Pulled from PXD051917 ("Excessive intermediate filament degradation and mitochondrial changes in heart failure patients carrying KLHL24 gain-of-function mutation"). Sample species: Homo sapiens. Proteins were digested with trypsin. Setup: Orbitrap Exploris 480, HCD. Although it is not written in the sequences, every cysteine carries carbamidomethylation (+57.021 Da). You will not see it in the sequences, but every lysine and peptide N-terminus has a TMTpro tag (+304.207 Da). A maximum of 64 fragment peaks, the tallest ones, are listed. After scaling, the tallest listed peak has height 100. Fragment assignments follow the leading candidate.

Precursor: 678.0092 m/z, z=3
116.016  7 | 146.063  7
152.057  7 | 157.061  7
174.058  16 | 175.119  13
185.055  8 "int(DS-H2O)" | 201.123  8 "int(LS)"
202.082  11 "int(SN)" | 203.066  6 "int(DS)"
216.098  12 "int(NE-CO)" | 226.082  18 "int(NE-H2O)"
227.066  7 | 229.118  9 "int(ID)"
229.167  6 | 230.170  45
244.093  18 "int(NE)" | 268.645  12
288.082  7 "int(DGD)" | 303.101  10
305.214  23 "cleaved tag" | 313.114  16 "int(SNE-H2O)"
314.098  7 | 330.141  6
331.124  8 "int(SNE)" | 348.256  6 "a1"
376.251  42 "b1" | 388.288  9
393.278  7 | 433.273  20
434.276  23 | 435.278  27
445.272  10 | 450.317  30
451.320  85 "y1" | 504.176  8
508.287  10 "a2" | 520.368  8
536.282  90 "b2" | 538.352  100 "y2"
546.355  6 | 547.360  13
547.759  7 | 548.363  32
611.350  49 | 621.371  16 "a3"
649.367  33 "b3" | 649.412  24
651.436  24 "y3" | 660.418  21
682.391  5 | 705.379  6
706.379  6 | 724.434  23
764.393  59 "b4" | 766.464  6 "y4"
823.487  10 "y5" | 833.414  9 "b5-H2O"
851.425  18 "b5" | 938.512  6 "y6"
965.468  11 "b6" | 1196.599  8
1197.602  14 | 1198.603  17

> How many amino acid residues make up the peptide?
Peptide length = 13 residues.

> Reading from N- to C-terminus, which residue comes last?
Lysine (K).

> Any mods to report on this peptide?
No modification to report.

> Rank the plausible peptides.
1) ACIDSNEDGDLSK: firm